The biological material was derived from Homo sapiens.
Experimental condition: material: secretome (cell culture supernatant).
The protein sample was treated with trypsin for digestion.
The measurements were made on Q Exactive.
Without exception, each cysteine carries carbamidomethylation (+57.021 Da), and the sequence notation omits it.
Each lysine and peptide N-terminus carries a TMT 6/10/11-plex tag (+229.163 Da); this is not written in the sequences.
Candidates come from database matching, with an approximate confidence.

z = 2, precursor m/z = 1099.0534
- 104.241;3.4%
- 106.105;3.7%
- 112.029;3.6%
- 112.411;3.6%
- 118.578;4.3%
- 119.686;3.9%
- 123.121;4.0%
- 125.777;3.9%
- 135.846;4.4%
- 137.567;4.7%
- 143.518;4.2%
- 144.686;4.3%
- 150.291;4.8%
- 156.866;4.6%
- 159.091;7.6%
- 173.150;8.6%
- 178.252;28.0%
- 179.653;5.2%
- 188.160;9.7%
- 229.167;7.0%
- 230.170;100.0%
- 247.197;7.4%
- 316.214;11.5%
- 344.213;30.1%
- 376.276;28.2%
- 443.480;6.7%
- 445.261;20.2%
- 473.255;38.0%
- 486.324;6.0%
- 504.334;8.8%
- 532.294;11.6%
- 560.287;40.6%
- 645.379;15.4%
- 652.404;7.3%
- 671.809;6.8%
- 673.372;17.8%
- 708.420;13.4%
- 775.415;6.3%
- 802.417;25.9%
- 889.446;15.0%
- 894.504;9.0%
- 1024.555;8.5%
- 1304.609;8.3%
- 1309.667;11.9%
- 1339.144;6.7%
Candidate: NESLESPMGEWGFQK
Est. probability: 0.99
Other candidates: none in contention
Modifications: only the fixed ones
Calculated monoisotopic mass: 2196.0927 Da
Precursor mass error: -0.2 ppm
Cleavages seen: 10 of 14
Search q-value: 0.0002
Species: Homo sapiens
Stretches of unproven order: P7-E10, G12-F13
Fragment assignments:
m/z 230.170: intact tag
m/z 560.287: b3
m/z 473.255: b2
m/z 344.213: b1
m/z 376.276: y1
m/z 802.417: b5
m/z 445.261: a2
m/z 673.372: b4
m/z 645.379: a4
m/z 889.446: b6
m/z 708.420: y4
m/z 532.294: a3
m/z 894.504: y5
m/z 504.334: y2
m/z 159.091: W immonium
m/z 486.324: y2-H2O